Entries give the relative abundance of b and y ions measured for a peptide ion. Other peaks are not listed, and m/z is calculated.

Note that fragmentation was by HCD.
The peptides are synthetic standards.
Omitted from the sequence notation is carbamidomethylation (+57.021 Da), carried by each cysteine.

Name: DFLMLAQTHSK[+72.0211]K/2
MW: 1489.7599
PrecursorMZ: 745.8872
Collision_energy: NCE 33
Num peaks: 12
147.113 33 y1
263.103 100 b2
347.229 12 y2
376.187 74 b3
434.261 14 y3
507.227 12 b4
571.320 13 y4
672.367 16 y5
800.426 10 y6
871.463 39 y7
984.547 21 y8
1115.588 13 y9

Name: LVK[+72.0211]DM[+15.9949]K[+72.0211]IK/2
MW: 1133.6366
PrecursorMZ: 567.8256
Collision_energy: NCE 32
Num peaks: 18
147.113 27 y1
213.160 38 b2
260.197 7 y2
304.178 1 y4^2+
338.173 1 b5^2+
413.276 9 b3
438.231 1 b6^2+
460.313 8 y3
461.749 36 y6^2+
511.284 20 y7^2+
528.303 2 b4
607.348 13 y4
675.338 2 b5
722.375 53 y5
875.454 4 b6
922.491 100 y6
988.538 1 b7
1021.560 14 y7

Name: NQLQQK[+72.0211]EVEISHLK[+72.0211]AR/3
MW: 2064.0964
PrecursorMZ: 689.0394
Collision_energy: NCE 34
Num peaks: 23
175.119 100 y1
243.109 62 b2
246.156 9 y2
356.193 22 b3
392.227 7 y6^2+
446.272 27 y3
448.769 7 y7^2+
513.291 8 y8^2+
559.356 28 y4
562.825 10 y9^2+
627.346 9 y10^2+
696.415 14 y5
727.404 12 y11^2+
783.447 64 y6
791.433 9 y12^2+
855.463 9 y13^2+
896.531 27 y7
912.005 8 y14^2+
1025.574 45 y8
1124.642 31 y9
1253.685 37 y10
1453.801 17 y11
1581.859 6 y12

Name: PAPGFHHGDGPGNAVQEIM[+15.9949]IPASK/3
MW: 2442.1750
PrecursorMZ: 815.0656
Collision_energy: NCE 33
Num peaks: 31
147.113 9 y1
169.097 25 b2
234.145 17 y2
305.182 5 y3
402.235 100 y4
515.319 10 y5
607.299 5 b6
621.276 26 b13^2+
656.794 36 b14^2+
662.354 12 y6
706.329 6 b15^2+
735.885 3 y14^2+
744.358 9 b7
770.358 7 b16^2+
775.438 15 y7
801.379 5 b8
834.879 12 b17^2+
891.421 4 b18^2+
904.481 20 y8
916.406 10 b9
918.949 4 y18^2+
973.427 5 b10
1021.481 4 b20^2+
1032.539 29 y9
1127.502 4 b12
1131.608 9 y10
1138.050 17 y22^2+
1202.645 4 y11
1241.545 6 b13
1312.582 9 b14
1411.650 5 b15